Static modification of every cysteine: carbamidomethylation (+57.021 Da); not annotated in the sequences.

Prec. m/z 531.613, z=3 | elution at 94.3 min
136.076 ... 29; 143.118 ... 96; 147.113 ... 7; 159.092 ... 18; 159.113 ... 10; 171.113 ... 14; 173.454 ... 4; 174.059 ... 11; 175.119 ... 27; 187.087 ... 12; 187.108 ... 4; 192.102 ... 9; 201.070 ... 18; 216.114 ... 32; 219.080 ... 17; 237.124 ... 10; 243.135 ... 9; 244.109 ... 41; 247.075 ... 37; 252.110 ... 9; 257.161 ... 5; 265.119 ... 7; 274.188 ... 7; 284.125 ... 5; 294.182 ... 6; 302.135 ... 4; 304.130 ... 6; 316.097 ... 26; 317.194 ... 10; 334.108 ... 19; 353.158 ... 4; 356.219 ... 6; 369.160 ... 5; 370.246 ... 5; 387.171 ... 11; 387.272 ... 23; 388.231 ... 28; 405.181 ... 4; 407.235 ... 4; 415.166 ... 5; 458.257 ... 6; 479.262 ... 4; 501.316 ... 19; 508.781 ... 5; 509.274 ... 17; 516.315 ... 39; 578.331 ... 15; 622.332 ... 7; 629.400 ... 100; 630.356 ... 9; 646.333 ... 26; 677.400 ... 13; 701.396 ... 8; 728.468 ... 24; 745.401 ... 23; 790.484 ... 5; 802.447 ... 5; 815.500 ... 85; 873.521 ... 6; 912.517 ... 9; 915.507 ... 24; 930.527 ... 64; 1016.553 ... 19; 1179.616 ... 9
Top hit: GIGWYTGIVHNTFK, probability 99%
Calculated monoisotopic mass: 1591.8147 Da
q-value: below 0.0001
Taxon: Fusobacterium nucleatum
Annotation:
imm(Y)	136.076
a2	143.118
y1	147.113
imm(W)	159.092
b2	171.113
y2	294.182
HNT internal	353.158
y8^2+	458.257
y9^2+	508.781
y4	509.274
y5	646.333
y6	745.401
y8	915.507
y9	1016.553
y10	1179.616
Likely interfering peptide: VVLHEVLTAELAAAR (3+), giving y1 175.119, y3 317.194, y4 388.231, y5 501.316, b5 578.331, y6 630.356, b6 677.400, y7 701.396, b7 790.484, y8 802.447

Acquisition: Organism(s): Fusobacterium nucleatum subsp. nucleatum ATCC 23726. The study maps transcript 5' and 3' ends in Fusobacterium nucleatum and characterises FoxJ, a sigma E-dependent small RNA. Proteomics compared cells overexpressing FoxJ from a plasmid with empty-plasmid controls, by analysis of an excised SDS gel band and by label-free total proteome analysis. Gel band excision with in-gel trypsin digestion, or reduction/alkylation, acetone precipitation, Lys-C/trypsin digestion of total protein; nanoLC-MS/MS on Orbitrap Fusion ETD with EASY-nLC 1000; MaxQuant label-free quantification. Experimental condition: strain: ATCC 23726; material: cells; genome: NZ_CP028109.1. The sample was digested using trypsin. Setup: Orbitrap Fusion, HCD.